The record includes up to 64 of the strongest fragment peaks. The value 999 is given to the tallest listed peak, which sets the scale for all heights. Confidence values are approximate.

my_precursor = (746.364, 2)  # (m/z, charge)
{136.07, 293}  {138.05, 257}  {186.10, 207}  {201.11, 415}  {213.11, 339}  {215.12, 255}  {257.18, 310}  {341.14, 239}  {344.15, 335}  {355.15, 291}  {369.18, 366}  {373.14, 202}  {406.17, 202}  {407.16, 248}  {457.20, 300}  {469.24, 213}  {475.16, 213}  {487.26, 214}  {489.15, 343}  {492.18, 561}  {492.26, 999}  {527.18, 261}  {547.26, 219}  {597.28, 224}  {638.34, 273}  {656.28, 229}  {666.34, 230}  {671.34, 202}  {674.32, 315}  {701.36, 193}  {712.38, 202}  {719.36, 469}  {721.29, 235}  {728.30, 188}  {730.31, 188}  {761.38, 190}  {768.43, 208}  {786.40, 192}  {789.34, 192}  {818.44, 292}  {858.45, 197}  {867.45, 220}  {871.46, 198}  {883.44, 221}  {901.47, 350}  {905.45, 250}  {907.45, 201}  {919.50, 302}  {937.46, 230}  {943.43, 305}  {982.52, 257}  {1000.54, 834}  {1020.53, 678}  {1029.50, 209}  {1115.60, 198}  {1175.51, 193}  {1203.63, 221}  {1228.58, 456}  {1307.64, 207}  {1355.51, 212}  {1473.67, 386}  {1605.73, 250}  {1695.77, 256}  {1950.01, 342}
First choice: VDEQTTVKVPMMN (99%)
Chemical formula: C62H106N16O22S2
Theoretical neutral mass: 1490.7109 Da
Matched intensity: 26%
From protein: Alpha-1-antiproteinase (SERPINA1, P34955)
Position in protein: 232-244
Organism: Bos taurus
Observed mass: 1490.713 Da
Order not shown by the fragments: V1-E3, P10-N13
Annotated peaks:
y_6 719.36
y_7 818.44
y_9 1020.53
b_3 344.15
b_8 901.47
b_9 1000.54
b_8-18 883.44
b_9-18 982.52
b_9-17(2+) 492.26
b_12-18(2+) 671.34
int DEQ 373.14

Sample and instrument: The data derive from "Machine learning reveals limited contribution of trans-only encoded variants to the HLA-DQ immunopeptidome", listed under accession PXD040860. The analysed material came from Homo sapiens. Experimental condition: run type: fraction series; strain: IHW09052; material: HLA-homozygous B lymphoblastoid cells; medium: RPMI with 15% fetal bovine serum and sodium pyruvate; extract: HLA-DQ-bound peptides (SPVL3 antibody affinity eluate); fraction: RP-HPLC fraction 20. Protease: none. The instrument in this experiment was TripleTOF 5600.